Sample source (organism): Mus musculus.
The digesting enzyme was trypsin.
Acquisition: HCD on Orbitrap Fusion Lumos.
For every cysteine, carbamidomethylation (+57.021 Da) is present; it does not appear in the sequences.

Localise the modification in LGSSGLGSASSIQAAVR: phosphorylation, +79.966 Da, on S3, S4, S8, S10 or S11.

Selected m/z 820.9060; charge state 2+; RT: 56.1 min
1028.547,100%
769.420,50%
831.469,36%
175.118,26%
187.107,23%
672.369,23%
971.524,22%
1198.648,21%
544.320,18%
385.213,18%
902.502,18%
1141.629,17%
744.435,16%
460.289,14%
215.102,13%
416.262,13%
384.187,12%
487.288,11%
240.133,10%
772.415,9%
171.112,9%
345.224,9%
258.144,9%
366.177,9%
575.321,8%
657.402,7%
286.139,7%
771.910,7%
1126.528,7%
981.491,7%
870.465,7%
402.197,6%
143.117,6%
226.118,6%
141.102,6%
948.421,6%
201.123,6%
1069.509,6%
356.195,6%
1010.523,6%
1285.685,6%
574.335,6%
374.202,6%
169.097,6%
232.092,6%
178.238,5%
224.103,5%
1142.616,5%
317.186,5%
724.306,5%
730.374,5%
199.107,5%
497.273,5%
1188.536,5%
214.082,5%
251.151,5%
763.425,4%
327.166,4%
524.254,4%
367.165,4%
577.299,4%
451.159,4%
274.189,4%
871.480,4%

Putting the modification on S8 matches y(8) at 831.469 and y(9) at 902.502; putting it on S10 does not. Ion(s) y(7) at 744.435, y(8) at 831.469 and y(9) at 902.502: match for S8, no match for S11. Placement on S8 fits b(5) at 402.197, y(10) at 1069.509 and y(11) at 1126.528; placement on S4 does not. The modification is placed on S8, which gives LGSSGLGS[+79.9663]ASSIQAAVR.

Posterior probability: 99%
Peak identities:
* 143.117 = a(2)
* 171.112 = b(2)
* 175.118 = y(1)
* 201.123 = internal SI
* 214.082 = internal GSS-H2O
* 232.092 = internal GSS
* 240.133 = b(3)-H2O
* 258.144 = b(3)
* 274.189 = y(2)
* 327.166 = b(4)-H2O
* 345.224 = y(3)
* 374.202 = a(5)
* 384.187 = b(5)-H2O
* 402.197 = b(5)
* 416.262 = y(4)
* 497.273 = b(6)-H2O
* 544.320 = y(5)
* 657.402 = y(6)
* 744.435 = y(7)
* 771.910 = prec-H3PO4^2
* 772.415 = prec-H3PO4^2 M+1
* 831.469 = y(8)
* 902.502 = y(9)
* 971.524 = y(10)-H3PO4
* 1028.547 = y(11)-H3PO4
* 1069.509 = y(10)
* 1126.528 = y(11)
* 1141.629 = y(12)-H3PO4
* 1198.648 = y(13)-H3PO4
* 1285.685 = y(14)-H3PO4